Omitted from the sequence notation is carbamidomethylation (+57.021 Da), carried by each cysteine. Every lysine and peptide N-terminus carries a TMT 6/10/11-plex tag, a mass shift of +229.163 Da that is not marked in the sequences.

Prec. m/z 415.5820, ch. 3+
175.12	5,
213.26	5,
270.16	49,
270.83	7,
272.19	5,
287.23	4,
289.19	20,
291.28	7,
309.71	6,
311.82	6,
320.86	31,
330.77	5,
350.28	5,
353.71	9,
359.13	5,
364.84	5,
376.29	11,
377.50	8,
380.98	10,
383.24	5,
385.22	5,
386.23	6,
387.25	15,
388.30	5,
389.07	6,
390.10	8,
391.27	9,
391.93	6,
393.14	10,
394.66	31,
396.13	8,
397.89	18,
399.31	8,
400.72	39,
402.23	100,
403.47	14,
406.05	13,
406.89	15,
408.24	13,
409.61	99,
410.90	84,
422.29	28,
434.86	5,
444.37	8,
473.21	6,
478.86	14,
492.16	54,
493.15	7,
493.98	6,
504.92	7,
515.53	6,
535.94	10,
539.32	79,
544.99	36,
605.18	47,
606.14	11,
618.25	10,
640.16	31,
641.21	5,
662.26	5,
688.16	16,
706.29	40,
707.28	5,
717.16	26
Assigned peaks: 175.12: y1 | 289.19: y2 | 402.23: y3 | 539.32: y4 | 270.16: y4^2 | 640.16: y5 | 320.86: y5^2 | 393.14: b1 | 492.16: b2 | 605.18: b3 | 706.29: b4 | 353.71: b4^2 | 422.29: b5^2 | 478.86: b6^2 | 535.94: b7^2 | 409.61: parent-H2O^3 | 493.15: b2 13C | 606.14: b3 13C | 641.21: y5 13C | 707.28: b4 13C
Sequence: YVITHLNR
Estimated probability: 99%
Competing matches: nothing close
Monoisotopic mass: 1243.7240 Da
Mass error: +0.1 ppm
Source protein: Rho GTPase-activating protein 5 (Arhgap5, P97393)
Position in protein: 1388-1395
Measured neutral mass: 1243.724 Da

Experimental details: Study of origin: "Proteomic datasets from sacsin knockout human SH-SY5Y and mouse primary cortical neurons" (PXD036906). Species of origin: Mus musculus. The peptides come from proteins digested with trypsin. Fragmentation | CID. The fragment scans are low resolution (about ±0.5 m/z).